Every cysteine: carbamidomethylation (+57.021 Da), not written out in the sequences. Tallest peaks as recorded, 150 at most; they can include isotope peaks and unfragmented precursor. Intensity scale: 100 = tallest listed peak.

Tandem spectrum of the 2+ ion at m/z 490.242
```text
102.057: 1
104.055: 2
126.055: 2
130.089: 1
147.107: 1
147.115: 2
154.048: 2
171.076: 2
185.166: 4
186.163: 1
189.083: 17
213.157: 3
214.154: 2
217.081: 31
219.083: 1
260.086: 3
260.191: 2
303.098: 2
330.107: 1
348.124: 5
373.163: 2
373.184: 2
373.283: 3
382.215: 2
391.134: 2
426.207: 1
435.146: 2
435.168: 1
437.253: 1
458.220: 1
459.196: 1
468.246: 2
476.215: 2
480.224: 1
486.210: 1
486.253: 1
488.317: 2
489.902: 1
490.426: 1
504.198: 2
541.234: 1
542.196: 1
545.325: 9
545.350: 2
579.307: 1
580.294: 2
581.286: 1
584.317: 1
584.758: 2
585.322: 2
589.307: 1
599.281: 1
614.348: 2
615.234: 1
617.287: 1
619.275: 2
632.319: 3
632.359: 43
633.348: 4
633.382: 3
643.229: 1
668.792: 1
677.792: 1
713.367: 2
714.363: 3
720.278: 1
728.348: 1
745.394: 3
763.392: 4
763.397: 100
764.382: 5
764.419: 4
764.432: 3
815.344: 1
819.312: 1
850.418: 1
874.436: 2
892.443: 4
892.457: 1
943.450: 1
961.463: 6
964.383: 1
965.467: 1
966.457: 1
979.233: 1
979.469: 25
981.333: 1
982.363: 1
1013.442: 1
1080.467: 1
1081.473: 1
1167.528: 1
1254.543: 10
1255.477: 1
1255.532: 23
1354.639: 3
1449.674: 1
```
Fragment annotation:
  147.115 y1 +K
  260.191 y2 +L
  373.283 y3 +L
  488.317 y4 +D
  545.325 y5 +G
  632.359 y6 +S
  763.397 y7 +M
  892.443 y8 +E
  217.081 b2 +SE
  348.124 b3 +M
  435.146 b4 +S
  720.278 b7 +GDL
  614.348 y6-H2O
  745.394 y7-H2O
  874.436 y8-H2O
  330.107 b3-H2O
  815.344 b8-H2O
  189.083 a2
  979.469 precursor
  260.086 int(SGD)
  104.055 imm M
Top candidate: SEMSGDLLK
Conf.: almost certain
Alternatives: -
Modifications: none; Formula: C40H70N10O16S; Matched intensity: 62%; Protein match: Annexin (D915_007003, A0A4E0RZC0); Precursor neutral mass: 978.469 Da; Order not shown by the fragments: none

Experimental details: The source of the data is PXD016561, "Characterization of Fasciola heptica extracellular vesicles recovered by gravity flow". The sample derives from Fasciola hepatica. Sample details: material: extracellular vesicles from excretory-secretory products; time: adult stage, 5 h culture; extract: gravity flow dialysis isolation. Digestion of the proteins employed trypsin.